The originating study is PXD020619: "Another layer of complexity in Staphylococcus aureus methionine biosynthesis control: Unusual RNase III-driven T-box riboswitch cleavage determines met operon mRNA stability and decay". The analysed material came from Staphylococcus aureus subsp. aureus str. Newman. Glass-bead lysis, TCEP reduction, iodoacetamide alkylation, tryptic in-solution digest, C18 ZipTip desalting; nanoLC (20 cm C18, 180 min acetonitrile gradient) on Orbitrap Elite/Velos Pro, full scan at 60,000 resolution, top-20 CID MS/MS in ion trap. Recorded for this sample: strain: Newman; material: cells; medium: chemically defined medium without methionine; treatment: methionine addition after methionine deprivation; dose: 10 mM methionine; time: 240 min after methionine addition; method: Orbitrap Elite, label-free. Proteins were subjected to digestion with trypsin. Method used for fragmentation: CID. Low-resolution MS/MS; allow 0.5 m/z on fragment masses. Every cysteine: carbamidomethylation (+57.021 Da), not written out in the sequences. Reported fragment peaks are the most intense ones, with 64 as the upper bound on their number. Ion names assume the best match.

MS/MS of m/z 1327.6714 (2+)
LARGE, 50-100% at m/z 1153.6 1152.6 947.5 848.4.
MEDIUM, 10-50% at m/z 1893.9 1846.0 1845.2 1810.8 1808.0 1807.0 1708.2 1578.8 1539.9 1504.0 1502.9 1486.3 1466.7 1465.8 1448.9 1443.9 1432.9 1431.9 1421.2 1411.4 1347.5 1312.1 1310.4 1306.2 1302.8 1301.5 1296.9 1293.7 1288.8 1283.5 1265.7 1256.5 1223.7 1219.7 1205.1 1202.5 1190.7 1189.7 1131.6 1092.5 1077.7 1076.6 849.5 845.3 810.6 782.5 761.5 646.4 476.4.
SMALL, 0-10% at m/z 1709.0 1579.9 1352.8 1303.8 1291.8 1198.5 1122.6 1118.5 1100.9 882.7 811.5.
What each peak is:
- y4, 476.4
- y6 +GL, 646.4
- y7 +D, 761.5
- y8 +S, 848.4
- y9 +V, 947.5
- y10 +E, 1076.6
- y11 +L, 1189.7
- y12 +I, 1302.8
- y13 +E, 1431.9
- y14 +A, 1502.9
- b7, 810.6
- b10 +DNI, 1152.6
- b11 +A, 1223.7
- b12 +E, 1352.8
- b13 +I, 1465.8
- b14 +L, 1578.8
- b16 +EV, 1807.0
- a7, 782.5
- b7 13C, 811.5
- y8 13C, 849.5
- b10 13C, 1153.6
- y12 13C, 1303.8
- y13 13C, 1432.9
- b13 13C, 1466.7
- b14 13C, 1579.9
Interpretation: [Delta:H(2)C(2)]-IENQEGIDNIAEILEVSDGLMVAR (40%)
Precursor neutral mass: 2653.328 Da